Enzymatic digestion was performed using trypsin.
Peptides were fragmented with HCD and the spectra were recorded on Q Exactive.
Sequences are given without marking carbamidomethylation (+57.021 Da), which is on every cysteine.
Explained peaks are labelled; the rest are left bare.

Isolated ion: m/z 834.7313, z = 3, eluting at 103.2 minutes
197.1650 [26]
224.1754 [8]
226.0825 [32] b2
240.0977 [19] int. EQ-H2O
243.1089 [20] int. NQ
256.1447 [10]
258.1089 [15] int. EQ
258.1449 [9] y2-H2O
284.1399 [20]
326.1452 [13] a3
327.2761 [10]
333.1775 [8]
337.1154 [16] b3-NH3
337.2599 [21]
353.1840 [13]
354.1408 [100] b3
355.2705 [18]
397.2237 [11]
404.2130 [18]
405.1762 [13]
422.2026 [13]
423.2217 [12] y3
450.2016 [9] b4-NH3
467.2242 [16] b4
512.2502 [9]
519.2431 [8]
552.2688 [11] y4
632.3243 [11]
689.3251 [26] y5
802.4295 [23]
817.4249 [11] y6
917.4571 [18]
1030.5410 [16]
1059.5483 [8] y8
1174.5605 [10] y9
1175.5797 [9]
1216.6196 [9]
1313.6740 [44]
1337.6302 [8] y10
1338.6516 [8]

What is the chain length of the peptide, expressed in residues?
Its length is 20 residues.

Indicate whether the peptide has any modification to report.
Yes, record cyclisation to pyroglutamate on the N-terminus.

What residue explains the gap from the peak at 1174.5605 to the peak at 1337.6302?
The gap equals 163.0697 and corresponds to tyrosine (Y), which has a residue mass of 163.0633.

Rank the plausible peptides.
[Gln->pyro-Glu]-QNQLEQLAEQYDELKHEFEK, probability 0.99

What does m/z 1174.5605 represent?
m/z 1174.5605, ion y9, the last 9 residues (DELKHEFEK), charge 1+.

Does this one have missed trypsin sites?
Yes: after K15 (1 in all).

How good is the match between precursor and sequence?
Calculated m/z: 834.7310; error: +0.4 ppm.

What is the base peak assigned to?
The peak at m/z 354.1408 belongs to b3, i.e. the first 3 residues (QNQ), charge 1+.